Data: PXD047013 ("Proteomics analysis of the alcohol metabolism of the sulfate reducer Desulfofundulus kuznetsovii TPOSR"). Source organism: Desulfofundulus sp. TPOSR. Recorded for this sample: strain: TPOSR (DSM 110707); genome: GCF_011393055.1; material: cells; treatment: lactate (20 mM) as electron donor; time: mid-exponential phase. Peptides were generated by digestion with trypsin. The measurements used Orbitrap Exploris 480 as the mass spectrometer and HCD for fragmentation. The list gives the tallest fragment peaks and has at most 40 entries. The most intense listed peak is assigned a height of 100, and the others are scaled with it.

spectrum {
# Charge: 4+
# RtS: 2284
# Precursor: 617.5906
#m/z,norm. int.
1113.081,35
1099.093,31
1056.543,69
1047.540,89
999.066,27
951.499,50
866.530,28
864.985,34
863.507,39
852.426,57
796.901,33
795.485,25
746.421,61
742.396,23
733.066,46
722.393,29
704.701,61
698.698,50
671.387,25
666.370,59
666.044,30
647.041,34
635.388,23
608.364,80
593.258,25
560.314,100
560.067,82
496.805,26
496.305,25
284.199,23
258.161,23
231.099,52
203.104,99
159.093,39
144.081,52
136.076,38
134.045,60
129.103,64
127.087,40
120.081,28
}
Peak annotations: {"129.103": "y(1)-H2O", "136.076": "imm. Y", "203.104": "a(2)", "231.099": "b(2)", "560.067": "y(20)++++", "560.314": "y(20)++++ iso1", "746.421": "y(20)+++", "795.485": "y(7)", "866.530": "y(8)"}
Leading candidate: TEPEAIQEKIVEYAAGVLHNKK (prob. 60%)
Precursor neutral mass: 2466.333 Da